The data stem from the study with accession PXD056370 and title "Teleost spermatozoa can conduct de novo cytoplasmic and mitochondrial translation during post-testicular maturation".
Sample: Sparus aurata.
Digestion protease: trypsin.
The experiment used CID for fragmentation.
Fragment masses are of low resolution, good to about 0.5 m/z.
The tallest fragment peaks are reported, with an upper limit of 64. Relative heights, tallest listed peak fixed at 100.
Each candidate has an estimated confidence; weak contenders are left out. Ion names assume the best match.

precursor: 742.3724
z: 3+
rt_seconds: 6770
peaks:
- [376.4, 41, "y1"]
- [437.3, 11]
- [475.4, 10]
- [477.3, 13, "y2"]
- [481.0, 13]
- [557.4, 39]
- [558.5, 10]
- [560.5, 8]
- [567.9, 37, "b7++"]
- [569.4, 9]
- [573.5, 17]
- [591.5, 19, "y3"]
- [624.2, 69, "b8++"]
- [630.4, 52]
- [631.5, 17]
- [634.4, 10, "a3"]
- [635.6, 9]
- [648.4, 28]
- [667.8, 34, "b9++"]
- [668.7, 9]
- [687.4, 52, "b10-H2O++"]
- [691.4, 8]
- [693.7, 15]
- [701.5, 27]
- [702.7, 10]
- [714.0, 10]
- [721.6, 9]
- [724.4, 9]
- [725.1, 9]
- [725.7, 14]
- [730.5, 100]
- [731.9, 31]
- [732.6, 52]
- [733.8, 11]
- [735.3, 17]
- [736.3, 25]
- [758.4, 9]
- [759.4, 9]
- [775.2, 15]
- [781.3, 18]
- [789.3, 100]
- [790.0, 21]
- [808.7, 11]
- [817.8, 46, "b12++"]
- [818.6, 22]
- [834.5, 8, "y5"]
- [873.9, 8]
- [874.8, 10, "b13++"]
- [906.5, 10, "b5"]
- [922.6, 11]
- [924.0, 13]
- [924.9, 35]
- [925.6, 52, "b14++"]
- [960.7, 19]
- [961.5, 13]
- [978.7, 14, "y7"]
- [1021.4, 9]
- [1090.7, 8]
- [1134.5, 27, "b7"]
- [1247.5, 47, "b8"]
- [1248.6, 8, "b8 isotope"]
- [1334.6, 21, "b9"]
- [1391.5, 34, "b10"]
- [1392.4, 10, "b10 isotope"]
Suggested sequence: (+42.01)-MK(+229.16)MEDMPLSGQDNTK(+229.16)
Reliability: 95%
Alternative assignments: none close
Mods: acetylation on the N-terminus, a TMT 6/10/11-plex tag on K2 and a TMT 6/10/11-plex tag on K15
Molecular formula: C87[13C]8H159N21[15N]2O31S3
Mass error: +0.5 ppm
Matched intensity: 38%
Bonds covered: 8 of 14
Protein: Ataxin-7-like protein 3 (atxn7l3a, A0A671YNY4)
Order not fixed by the main ion series: M1-D5, M6-P7, Q11-D12